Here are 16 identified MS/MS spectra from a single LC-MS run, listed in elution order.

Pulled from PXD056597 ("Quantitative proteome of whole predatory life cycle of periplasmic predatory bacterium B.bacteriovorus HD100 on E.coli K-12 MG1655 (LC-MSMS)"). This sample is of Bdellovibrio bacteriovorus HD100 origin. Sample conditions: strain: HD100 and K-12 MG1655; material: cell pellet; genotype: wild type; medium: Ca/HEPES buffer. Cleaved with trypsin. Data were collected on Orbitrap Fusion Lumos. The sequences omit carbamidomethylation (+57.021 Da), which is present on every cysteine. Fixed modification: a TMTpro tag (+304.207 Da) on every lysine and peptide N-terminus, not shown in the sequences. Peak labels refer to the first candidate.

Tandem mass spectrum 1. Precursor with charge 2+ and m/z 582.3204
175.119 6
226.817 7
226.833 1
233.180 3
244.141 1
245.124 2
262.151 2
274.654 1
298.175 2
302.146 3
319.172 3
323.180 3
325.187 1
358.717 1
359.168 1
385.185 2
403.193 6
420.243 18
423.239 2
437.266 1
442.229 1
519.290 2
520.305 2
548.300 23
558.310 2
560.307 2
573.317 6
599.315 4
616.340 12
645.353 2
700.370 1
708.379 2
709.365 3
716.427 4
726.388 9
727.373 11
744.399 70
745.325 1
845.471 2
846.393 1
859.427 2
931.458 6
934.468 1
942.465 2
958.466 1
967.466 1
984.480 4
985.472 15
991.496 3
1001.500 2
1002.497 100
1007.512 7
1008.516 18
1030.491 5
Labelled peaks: y1 at 175.119, y2 at 262.151, y3 at 319.172, y5 at 519.290, y6 at 616.340, y7 at 744.399, b1 at 420.243, b2 at 548.300, b3 at 645.353, b5 at 845.471, y2-H2O at 244.141, y2-NH3 at 245.124, y3-NH3 at 302.146, y4-NH3 at 403.193, y6-NH3 at 599.315, y7-H2O at 726.388, y7-NH3 at 727.373, a2 at 520.305, precursor-H2O++ at 573.317, int PVT at 298.175, int QPV at 325.187, int PVTGS at 442.229
Best match: DQPVTGSR (confident)
Explained intensity: 48%
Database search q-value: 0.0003

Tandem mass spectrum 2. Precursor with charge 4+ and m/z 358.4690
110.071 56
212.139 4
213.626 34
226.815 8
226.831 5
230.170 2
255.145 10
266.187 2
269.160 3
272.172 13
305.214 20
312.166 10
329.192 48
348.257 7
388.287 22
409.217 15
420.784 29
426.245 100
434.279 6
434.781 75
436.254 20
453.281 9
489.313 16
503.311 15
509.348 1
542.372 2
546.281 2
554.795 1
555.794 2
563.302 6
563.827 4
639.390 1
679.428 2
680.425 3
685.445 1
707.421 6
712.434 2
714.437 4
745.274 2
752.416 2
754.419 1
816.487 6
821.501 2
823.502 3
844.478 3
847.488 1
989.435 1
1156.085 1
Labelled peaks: y2 at 272.172, y3 at 329.192, y4 at 426.245, y4++ at 213.626, y5 at 563.302, b1 at 436.254, b2++ at 434.781, b3++ at 503.311, y2-NH3 at 255.145, y3-NH3 at 312.166, y4-NH3 at 409.217, y5-NH3 at 546.281, imm. H at 110.071, intact tag at 305.214
Best match: MKHPGPR (confident)
Explained intensity: 72%
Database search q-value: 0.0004

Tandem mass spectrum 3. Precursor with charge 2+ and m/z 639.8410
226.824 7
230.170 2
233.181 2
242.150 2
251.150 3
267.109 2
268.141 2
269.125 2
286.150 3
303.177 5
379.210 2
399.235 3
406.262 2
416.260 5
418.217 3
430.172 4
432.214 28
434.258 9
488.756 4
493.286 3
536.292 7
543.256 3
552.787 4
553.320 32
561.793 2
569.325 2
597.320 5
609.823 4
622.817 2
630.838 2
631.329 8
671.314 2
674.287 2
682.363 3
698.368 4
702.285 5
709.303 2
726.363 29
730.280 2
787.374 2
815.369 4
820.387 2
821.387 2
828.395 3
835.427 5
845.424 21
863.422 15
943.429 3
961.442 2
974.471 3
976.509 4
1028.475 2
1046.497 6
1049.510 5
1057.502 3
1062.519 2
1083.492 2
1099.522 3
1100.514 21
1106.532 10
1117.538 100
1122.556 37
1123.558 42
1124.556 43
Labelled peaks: y2 at 303.177, y3 at 416.260, y4 at 553.320, y5 at 682.363, y6 at 845.424, b1 at 434.258, b2 at 597.320, b3 at 726.363, b4 at 863.422, b4++ at 432.214, b5 at 976.509, b5++ at 488.756, b6++ at 552.787, y2-NH3 at 286.150, y3-NH3 at 399.235, y4-NH3 at 536.292, y6-NH3 at 828.395, a1 at 406.262, a2 at 569.325, a3 at 698.368, a4 at 835.427, precursor-H2O++ at 630.838, precursor-NH3++ at 631.329, int HLQ at 379.210, int YEH at 430.172, int YEHL at 543.256
Best match: EYEHLQR (confident)
Explained intensity: 39%
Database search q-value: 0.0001

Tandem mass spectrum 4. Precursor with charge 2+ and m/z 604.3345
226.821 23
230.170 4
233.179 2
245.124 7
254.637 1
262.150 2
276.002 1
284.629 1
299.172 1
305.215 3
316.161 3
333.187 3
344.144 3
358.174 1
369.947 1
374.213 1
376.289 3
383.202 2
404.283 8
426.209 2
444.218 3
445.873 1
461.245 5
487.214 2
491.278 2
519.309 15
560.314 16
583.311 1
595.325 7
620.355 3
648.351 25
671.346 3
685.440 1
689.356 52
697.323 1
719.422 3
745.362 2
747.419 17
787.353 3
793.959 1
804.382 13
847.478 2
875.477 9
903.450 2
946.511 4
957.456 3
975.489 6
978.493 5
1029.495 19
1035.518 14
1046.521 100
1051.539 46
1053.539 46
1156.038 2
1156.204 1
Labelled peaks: y2 at 262.150, y3 at 333.187, y4 at 461.245, y5 at 560.314, y6 at 689.356, y7 at 804.382, b1 at 404.283, b2 at 519.309, b3 at 648.351, b4 at 747.419, b5 at 875.477, b6 at 946.511, y2-NH3 at 245.124, y3-NH3 at 316.161, y4-NH3 at 444.218, y6-H2O at 671.346, y7-NH3 at 787.353, a1 at 376.289, a3 at 620.355, a4 at 719.422, a5 at 847.478, precursor-H2O++ at 595.325, int VQA at 299.172, int DEV at 344.144, intact tag at 305.215
Best match: VDEVQASR (confident)
Explained intensity: 42%
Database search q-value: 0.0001

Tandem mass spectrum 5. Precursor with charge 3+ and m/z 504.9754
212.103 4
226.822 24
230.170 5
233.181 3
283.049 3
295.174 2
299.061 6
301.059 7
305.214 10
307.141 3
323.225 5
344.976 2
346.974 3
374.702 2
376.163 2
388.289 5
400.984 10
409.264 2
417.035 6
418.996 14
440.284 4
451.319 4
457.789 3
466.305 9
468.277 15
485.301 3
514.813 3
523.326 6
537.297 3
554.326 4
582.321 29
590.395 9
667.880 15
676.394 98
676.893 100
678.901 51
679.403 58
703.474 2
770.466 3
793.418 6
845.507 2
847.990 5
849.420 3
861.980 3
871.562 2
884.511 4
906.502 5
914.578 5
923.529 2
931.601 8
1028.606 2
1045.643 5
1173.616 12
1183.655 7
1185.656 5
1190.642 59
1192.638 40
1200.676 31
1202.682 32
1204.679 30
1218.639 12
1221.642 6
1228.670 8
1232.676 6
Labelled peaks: y5 at 931.601, y5++ at 466.305, y6 at 1045.643, y6++ at 523.326, b1 at 468.277, b2 at 582.321, b4 at 793.418, b5 at 906.502, y2-NH3 at 590.395, y3-NH3 at 703.474, y4-NH3++ at 409.264, y5-NH3 at 914.578, y5-NH3++ at 457.789, y6-NH3++ at 514.813, a1 at 440.284, a2 at 554.326, intact tag at 305.214
Best match: YNPNLKR (fairly confident)
Explained intensity: 15%
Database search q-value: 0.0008

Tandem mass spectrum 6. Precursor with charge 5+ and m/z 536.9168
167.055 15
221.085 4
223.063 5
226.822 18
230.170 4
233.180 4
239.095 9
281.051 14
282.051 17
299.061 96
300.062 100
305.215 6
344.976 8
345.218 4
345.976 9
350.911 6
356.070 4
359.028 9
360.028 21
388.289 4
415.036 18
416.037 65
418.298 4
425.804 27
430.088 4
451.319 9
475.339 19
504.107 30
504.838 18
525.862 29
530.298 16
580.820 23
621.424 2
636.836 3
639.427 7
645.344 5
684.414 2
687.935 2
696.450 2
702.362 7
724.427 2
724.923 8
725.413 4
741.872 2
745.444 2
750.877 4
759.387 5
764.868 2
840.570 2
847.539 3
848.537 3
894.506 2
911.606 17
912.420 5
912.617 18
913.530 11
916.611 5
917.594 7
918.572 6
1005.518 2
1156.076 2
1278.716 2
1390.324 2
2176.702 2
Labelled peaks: y6++ at 530.298, y7++ at 580.820, y8++ at 645.344, y9++ at 702.362, y10++ at 759.387, b1 at 418.298, b2++ at 425.804, b3++ at 475.339, b4++ at 525.862, b6++ at 639.427, b7++ at 696.450, y8-NH3++ at 636.836, y10-NH3++ at 750.877, b7-NH3++ at 687.935, intact tag at 305.215
Best match: LKVTINNETGEEHKR (confident)
Explained intensity: 21%
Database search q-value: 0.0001

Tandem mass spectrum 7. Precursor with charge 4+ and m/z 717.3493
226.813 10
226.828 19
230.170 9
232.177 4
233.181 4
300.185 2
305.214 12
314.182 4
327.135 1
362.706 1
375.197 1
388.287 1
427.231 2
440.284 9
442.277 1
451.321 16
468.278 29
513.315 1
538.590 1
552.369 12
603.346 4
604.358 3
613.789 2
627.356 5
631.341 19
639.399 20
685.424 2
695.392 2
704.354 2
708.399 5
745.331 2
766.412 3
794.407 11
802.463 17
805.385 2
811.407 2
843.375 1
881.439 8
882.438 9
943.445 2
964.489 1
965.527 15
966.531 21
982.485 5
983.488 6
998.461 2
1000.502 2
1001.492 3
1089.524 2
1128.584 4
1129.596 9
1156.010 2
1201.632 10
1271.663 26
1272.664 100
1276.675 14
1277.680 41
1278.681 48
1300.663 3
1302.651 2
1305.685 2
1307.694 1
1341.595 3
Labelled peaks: y3 at 375.197, y6 at 704.354, y9 at 1089.524, y10++ at 613.789, y11 at 1341.595, y14++ at 843.375, y16++ at 943.445, b1 at 442.277, b2 at 513.315, b3 at 627.356, b3++ at 314.182, b4++ at 362.706, b5++ at 427.231, y17-H2O++ at 998.461, b6-NH3 at 964.489, intact tag at 305.214
Best match: HANPEQLSMNVDHEQQSLEEAR (fairly confident)
Explained intensity: 7%
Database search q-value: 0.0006

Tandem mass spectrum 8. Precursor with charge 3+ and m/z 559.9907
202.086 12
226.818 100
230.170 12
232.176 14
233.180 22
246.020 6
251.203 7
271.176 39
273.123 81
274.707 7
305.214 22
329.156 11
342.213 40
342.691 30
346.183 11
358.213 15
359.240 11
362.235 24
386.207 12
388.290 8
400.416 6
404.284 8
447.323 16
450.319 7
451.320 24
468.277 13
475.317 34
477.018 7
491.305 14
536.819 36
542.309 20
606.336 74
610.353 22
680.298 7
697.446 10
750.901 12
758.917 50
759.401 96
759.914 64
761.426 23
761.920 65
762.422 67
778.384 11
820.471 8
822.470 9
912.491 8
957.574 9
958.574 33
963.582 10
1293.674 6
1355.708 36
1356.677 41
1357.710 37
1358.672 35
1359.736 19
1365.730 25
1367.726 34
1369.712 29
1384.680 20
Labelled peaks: y3 at 346.183, y5 at 606.336, y7 at 778.384, b1 at 468.277, b4++ at 536.819, b5++ at 610.353, y3-NH3 at 329.156, intact tag at 305.214
Best match: YKGDFINGR (fairly confident)
Explained intensity: 13%
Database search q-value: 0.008

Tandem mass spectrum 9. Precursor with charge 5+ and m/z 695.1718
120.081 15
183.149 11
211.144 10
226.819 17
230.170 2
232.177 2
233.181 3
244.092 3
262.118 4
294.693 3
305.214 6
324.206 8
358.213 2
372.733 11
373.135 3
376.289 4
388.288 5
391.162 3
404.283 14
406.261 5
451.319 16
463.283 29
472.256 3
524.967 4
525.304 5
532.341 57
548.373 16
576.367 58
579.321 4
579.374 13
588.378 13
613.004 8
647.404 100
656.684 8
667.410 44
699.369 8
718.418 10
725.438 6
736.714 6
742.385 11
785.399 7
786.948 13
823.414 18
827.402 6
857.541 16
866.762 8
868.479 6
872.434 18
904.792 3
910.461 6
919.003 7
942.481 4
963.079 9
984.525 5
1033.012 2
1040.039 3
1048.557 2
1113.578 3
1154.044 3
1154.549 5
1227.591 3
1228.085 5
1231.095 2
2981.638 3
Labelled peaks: y1 at 451.319, y2 at 588.378, y2++ at 294.693, y3 at 725.438, y4++ at 579.374, y6++ at 718.418, y7++ at 786.948, y7+++ at 524.967, y8++ at 868.479, y8+++ at 579.321, y9++ at 919.003, y9+++ at 613.004, y10++ at 984.525, y10+++ at 656.684, y11++ at 1048.557, y11+++ at 699.369, y12+++ at 742.385, y13+++ at 785.399, y14+++ at 823.414, y15+++ at 872.434, y17+++ at 942.481, b1 at 406.261, b2 at 463.283, b3 at 576.367, b4 at 647.404, b6 at 857.541, y11-NH3++ at 1040.039, a3 at 548.373, int PL-CO at 183.149, int PL at 211.144, int NE at 244.092, int FN at 262.118, int PLF at 358.213, int NEE at 373.135, int FNE at 391.162, int PLFN at 472.256, imm. F at 120.081, intact tag at 305.214, y7+++ isotope at 525.304
Best match: TGIAPLFNEEQMTYHYDKHHK (confident)
Explained intensity: 67%
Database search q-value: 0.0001

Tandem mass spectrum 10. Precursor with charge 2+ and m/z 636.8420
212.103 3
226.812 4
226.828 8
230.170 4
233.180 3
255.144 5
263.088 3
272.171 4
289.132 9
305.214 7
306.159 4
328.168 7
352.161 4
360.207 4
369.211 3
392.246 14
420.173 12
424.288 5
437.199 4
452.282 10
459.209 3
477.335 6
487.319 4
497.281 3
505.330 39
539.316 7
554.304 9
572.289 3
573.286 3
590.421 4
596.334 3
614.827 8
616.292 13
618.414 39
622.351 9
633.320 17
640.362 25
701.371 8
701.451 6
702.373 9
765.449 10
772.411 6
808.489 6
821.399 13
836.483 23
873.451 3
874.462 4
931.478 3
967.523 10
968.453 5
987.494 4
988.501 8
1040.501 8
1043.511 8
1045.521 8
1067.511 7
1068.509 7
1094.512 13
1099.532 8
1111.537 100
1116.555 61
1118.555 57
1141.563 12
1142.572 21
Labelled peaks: y2 at 306.159, y3 at 437.199, y5 at 633.320, y7 at 821.399, b1 at 452.282, b2 at 539.316, b3 at 640.362, b5 at 836.483, b6 at 967.523, y2-NH3 at 289.132, y3-NH3 at 420.173, y5-NH3 at 616.292, b3-H2O at 622.351, a1 at 424.288, a5 at 808.489, int PVM at 328.168, int PVMM at 459.209, intact tag at 305.214
Best match: FSTPVMMR (confident)
Explained intensity: 25%
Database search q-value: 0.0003
Apparently also in the isolation window: SILM[+15.9949]PGGGTAFGPQPR, charge 3, m/z 636.01; its peaks: y2 at 272.171, y4 at 497.281, b2 at 505.330, y5 at 554.304, b3 at 618.414, y6 at 701.371, b4 at 765.449, y7 at 772.411, y8 at 873.451, y10 at 987.494

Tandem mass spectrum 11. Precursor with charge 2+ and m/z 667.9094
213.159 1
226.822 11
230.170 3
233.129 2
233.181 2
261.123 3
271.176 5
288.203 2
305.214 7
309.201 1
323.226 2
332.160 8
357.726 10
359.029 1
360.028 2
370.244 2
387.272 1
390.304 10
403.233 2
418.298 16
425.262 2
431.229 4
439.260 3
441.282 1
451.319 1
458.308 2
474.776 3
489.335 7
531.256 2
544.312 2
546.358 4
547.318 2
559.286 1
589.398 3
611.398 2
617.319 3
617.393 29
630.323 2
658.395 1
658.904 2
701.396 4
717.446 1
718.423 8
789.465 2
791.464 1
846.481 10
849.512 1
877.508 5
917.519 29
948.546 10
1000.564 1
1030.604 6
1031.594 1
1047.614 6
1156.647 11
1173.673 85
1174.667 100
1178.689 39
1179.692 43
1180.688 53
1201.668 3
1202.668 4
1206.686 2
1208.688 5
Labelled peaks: y2 at 288.203, y3 at 387.272, y4 at 458.308, y6 at 718.423, y7 at 789.465, y8 at 846.481, y9 at 917.519, b1 at 418.298, b2 at 489.335, b3 at 546.358, b4 at 617.393, b6 at 877.508, b7 at 948.546, b8 at 1047.614, y2-NH3 at 271.176, y3-NH3 at 370.244, y4-NH3 at 441.282, y6-NH3 at 701.396, a1 at 390.304, a4 at 589.398, a6 at 849.512, precursor-H2O++ at 658.904, int APY at 332.160, int PYAV at 431.229, int PYAVL at 544.312, intact tag at 305.214
Best match: IAGAPYAVLR (confident)
Explained intensity: 31%
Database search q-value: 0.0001

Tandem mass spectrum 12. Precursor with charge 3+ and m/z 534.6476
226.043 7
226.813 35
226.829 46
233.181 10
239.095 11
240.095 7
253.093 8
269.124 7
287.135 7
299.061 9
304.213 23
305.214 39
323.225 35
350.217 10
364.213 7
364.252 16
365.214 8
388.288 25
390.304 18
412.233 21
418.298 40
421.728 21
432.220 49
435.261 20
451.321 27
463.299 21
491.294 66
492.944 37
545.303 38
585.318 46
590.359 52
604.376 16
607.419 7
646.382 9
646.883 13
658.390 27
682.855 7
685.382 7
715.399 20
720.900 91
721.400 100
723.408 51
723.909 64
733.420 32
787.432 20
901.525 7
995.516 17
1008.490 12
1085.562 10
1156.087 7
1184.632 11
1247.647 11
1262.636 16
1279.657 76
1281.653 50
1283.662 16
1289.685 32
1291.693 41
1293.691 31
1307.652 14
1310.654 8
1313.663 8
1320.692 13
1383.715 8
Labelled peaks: y1 at 451.321, y2 at 607.419, y2++ at 304.213, y4++ at 435.261, y6 at 1184.632, b1 at 418.298, b2 at 604.376, b3 at 733.420, b5 at 995.516, b3-H2O at 715.399, a1 at 390.304, intact tag at 305.214
Best match: IWEFDRK (fairly confident)
Explained intensity: 17%
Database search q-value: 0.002

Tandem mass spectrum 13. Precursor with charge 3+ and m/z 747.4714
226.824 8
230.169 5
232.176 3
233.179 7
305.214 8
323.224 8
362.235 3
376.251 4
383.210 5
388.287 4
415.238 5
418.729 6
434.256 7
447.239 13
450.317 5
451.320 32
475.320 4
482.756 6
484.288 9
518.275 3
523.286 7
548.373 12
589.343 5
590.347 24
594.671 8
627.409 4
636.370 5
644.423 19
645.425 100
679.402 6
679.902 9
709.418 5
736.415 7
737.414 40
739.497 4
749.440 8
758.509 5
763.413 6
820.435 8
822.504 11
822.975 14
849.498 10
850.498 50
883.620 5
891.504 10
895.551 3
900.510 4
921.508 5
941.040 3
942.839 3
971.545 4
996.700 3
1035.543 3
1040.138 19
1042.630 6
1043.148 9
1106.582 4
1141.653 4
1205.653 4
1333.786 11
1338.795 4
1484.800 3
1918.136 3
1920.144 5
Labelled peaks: y1 at 451.320, y2 at 883.620, y3 at 996.700, y8++ at 739.497, b1 at 434.256, b4 at 763.413, b5 at 820.435, b11++ at 895.551, intact tag at 305.214
Best match: ELSEGPITLIKK (fairly confident)
Explained intensity: 12%
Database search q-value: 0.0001
Apparently also in the isolation window: GLDFIPPK, charge 2, m/z 747.96; its peaks: b2 at 475.320, y2 at 548.373, b3 at 590.347, y3 at 645.425, b4 at 737.414, y4 at 758.509, b5 at 850.498

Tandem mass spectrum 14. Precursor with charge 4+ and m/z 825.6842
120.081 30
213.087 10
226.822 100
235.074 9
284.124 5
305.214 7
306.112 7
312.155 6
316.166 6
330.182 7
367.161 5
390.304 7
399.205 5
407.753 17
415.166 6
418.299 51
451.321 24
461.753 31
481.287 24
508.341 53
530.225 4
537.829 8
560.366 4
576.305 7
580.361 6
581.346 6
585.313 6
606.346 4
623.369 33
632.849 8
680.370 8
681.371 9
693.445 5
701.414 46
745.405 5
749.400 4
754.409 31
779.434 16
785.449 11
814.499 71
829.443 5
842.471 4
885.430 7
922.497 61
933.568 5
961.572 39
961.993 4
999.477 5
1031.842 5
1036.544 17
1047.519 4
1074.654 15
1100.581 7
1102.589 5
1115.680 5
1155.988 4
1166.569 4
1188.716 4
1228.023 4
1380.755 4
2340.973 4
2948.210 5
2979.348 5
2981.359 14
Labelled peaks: y1 at 451.321, y2 at 508.341, y3 at 623.369, y4 at 754.409, y6 at 922.497, y6++ at 461.753, y7 at 1036.544, b1 at 418.299, b4 at 701.414, b5 at 814.499, b6 at 961.572, b7 at 1074.654, y3-NH3 at 606.346, a1 at 390.304, a6 at 933.568, precursor+++ at 1100.581, int PD at 213.087, int SM[+15.9949] at 235.074, int PGE at 284.124, int SM[+15.9949]A at 306.112, int PDV at 312.155, int PAMD at 415.166, imm. F at 120.081, intact tag at 305.214
Best match: LPGELFISM[+15.9949]APDVGTSTNLNPAMDGK (fairly confident)
Explained intensity: 61%
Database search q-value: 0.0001

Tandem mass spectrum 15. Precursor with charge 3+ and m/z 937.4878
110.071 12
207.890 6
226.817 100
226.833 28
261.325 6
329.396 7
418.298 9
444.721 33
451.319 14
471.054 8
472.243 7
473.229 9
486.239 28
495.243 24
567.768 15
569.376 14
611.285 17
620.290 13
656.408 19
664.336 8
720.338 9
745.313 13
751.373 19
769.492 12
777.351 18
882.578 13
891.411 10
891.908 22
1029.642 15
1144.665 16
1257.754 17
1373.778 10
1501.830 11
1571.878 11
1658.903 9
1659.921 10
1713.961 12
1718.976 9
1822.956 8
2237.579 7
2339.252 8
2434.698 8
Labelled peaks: y5 at 569.376, y6 at 656.408, y7 at 769.492, y8 at 882.578, y9 at 1029.642, y10 at 1144.665, y11 at 1257.754, y14 at 1571.878, y15 at 1658.903, b3 at 664.336, b4 at 751.373, b5++ at 444.721, b6++ at 495.243, b8++ at 620.290, b11++ at 777.351, b13++ at 891.411, b6-H2O++ at 486.239, b7-H2O++ at 567.768, b8-H2O++ at 611.285, imm. H at 110.071
Best match: MNNSHTYSAQDLDFLLSPLAIR (confident)
Explained intensity: 50%
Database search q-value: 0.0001

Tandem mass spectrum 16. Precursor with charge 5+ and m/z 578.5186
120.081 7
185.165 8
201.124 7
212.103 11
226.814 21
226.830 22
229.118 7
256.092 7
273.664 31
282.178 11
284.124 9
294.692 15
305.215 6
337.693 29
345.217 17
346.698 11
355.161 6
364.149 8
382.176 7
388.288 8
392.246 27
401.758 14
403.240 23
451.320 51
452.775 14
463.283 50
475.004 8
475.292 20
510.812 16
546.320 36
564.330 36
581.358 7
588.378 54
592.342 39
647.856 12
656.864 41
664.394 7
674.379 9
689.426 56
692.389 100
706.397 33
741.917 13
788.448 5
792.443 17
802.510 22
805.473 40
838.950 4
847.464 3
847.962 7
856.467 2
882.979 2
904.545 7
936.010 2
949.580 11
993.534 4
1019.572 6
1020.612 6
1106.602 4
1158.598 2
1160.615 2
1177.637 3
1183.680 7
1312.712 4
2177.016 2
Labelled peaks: y1 at 451.320, y2 at 588.378, y2++ at 294.692, y3 at 689.426, y3++ at 345.217, y4 at 802.510, y4++ at 401.758, y5 at 949.580, y5++ at 475.292, y6 at 1020.612, y6++ at 510.812, y7 at 1183.680, y7++ at 592.342, y8 at 1312.712, y8++ at 656.864, y9++ at 706.397, y10++ at 741.917, y11++ at 792.443, y12++ at 856.467, b1 at 392.246, b2 at 463.283, b3 at 564.330, b4 at 692.389, b5 at 805.473, b6 at 904.545, b7 at 1019.572, b8 at 1106.602, b9 at 1177.637, y8-H2O++ at 647.856, y12-H2O++ at 847.464, y12-NH3++ at 847.962, y13-H2O++ at 882.979, b3-H2O at 546.320, b4-H2O at 674.379, b5-NH3 at 788.448, b9-NH3 at 1160.615, a4 at 664.394, int VE-CO at 201.124, int VE at 229.118, int EYA at 364.149, int YAF at 382.176, imm. F at 120.081, intact tag at 305.215
Best match: SATQLVDSAQTAVEYAFLTHK (confident)
Explained intensity: 78%
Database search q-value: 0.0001